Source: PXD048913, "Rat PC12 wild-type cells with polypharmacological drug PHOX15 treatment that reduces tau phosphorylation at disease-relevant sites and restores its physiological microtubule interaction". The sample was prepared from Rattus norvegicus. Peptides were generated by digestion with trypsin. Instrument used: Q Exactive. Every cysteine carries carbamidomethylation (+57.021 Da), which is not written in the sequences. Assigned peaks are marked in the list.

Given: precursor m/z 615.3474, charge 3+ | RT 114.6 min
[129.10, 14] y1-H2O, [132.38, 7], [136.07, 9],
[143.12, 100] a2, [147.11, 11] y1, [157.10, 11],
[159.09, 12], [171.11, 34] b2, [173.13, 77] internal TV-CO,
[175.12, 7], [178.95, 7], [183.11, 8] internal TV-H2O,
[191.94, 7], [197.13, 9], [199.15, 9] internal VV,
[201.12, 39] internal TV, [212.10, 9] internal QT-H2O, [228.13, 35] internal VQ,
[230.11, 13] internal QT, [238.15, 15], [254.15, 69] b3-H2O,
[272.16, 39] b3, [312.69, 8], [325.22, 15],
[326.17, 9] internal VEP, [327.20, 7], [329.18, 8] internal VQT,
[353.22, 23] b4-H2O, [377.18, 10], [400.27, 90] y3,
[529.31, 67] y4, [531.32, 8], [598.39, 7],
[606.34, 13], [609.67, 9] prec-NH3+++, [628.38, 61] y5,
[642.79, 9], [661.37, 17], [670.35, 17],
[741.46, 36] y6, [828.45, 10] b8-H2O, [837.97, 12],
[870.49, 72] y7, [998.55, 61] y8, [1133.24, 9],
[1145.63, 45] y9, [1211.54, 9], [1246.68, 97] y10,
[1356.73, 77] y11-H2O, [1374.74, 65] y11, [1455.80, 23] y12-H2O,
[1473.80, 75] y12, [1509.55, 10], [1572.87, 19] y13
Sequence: GLTVVQTFQELVEPRK
Confidence: 0.99
Chemical formula: C83H138N22O25
Error: +0.0 ppm
Bond coverage: 13 of 15
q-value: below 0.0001
Observed mass: 1843.020 Da
Stretches of unproven order: G1-L2, P14-R15